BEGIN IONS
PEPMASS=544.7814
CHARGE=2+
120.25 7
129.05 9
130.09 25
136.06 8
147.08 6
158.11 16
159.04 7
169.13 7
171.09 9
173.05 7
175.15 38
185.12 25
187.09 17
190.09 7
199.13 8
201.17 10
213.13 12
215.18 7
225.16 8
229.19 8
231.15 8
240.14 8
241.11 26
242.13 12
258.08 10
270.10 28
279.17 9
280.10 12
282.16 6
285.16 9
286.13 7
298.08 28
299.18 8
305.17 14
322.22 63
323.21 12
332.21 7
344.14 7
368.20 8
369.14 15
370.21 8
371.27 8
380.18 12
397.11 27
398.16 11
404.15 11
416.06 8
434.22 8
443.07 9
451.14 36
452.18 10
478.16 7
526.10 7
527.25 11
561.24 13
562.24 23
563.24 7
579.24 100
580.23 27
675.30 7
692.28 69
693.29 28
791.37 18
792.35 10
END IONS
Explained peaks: 175.15 (y1 +R); 322.22 (y2 +F); 451.14 (y3 +E); 579.24 (y4 +Q); 692.28 (y5 +I); 791.37 (y6 +V); 298.08 (b2 +(-nh3)-QW); 397.11 (b3 +V); 434.22 (y3-NH3); 561.24 (y4-H2O); 562.24 (y4-NH3); 675.30 (y5-NH3); 280.10 (b2-H2O); 380.18 (b3-NH3); 270.10 (a2); 369.14 (a3); 159.04 (immonium W); 452.18 (y3 isotope); 563.24 (y4-NH3 isotope); 580.23 (y4 isotope); 693.29 (y5 isotope); 792.35 (y6 isotope)
Proposed peptide: (-nh3)-QWVIQEFR (confident, 99%)
Theoretical neutral mass: 1087.5451 Da; Precursor mass error: +2.9 ppm; Bonds covered: 6 of 7; Taxon: Mus musculus; Neutral mass: 1087.548 Da; Order not fixed by the main ion series: Q1-W2

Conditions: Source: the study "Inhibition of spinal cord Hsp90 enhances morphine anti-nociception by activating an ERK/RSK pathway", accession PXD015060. Organism: Mus musculus. Acquired on Orbitrap Fusion Lumos. The fragment scans are low resolution (about ±0.5 m/z).